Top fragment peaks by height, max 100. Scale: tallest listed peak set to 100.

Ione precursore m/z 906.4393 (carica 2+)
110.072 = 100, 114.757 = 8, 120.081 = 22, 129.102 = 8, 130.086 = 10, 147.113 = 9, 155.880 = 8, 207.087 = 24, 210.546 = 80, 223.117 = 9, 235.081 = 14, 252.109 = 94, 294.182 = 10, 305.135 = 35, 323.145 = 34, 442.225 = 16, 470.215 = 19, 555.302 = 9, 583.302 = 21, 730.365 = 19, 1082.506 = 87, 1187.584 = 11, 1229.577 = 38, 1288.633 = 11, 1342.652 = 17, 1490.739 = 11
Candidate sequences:
- HNAFLFPSSNSTNTFK	90%
Mods: none
Chemical formula: C82H118N22O25
Calculated mass: 1810.8638 Da
Backbone bonds with an ion: 7 of 15
Species: Bacillus subtilis
Order not shown by the fragments: H1-N2, P7-T14
Fragment annotation:
| m/z | ion |
|---|---|
| 110.072 | imm H |
| 252.109 | b(2) |
| 1082.506 | y(10) |
| 1229.577 | y(11) |
| 305.135 | b(3)-H2O |
| 323.145 | b(3) |
| 120.081 | imm F |
| 583.302 | b(5) |
| 730.365 | b(6) |
| 470.215 | b(4) |
| 1342.652 | y(12) |
| 235.081 | b(2)-NH3 |
| 130.086 | y(1)-NH3 |
| 294.182 | y(2) |
| 555.302 | a(5) |
| 147.113 | y(1) |
| 129.102 | y(1)-H2O |

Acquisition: Sample source (organism): Bacillus subtilis subsp. subtilis str. 168. Recorded for this sample: strain: 168. The digesting enzyme was trypsin. Instrument = Q Exactive.